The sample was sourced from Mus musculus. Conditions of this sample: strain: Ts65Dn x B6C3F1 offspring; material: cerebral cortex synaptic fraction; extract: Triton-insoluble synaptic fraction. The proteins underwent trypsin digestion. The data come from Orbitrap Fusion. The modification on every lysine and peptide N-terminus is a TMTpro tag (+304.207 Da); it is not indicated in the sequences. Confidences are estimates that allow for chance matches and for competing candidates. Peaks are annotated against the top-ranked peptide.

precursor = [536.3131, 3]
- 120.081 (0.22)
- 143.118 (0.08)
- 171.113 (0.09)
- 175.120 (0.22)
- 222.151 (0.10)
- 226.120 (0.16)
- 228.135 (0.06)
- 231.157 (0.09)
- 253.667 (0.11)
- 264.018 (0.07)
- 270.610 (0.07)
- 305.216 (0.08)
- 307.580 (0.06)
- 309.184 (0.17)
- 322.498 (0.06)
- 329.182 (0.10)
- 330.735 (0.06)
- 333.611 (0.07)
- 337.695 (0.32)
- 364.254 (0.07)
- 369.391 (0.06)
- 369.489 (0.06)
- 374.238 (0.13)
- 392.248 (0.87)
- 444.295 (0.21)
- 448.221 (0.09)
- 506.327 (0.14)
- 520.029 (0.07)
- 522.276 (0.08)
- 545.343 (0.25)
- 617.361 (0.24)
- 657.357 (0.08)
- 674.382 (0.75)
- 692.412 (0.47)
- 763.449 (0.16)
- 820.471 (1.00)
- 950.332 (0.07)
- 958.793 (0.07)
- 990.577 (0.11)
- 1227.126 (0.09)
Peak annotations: 120.081 (imm. F), 143.118 (int. GL-CO), 171.113 (int. GL), 175.120 (y1), 226.120 (int. PQ), 228.135 (int. GLG), 305.216 (tag ion), 364.254 (a1), 392.248 (b1), 444.295 (y4), 545.343 (y5), 617.361 (b3), 657.357 (b4-NH3), 674.382 (b4), 692.412 (y6), 763.449 (y7), 820.471 (y8), 990.577 (y10)
Candidate: SPQGLGAFTAVVR, 99%
Molecular formula: C66[13C]7H120N18[15N]2O20; Monoisotopic mass: 1605.9163 Da; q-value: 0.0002; Species: Mus musculus